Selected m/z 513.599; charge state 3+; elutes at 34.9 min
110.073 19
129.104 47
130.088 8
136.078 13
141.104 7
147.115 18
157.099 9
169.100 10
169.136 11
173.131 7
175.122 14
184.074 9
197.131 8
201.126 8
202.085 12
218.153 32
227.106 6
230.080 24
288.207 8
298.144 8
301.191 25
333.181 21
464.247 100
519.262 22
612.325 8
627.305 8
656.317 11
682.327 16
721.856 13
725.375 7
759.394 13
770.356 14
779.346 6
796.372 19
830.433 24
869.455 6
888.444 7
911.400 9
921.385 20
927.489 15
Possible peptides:
1. KVPEAMIDEDVHR [weak]
Precursor neutral mass: 1537.775 Da
Interpreted peaks:
175.12 y1
770.36 y6
656.32 y11++
110.07 H immonium

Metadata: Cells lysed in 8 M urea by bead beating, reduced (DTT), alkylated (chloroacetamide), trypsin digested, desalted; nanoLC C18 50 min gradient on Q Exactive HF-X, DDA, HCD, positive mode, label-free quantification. Experimental condition: material: bacterial cells; medium: meat simulation medium; time: exponential growth phase. The protease here was trypsin. Note that the data were acquired on Q Exactive HF-X with HCD fragmentation.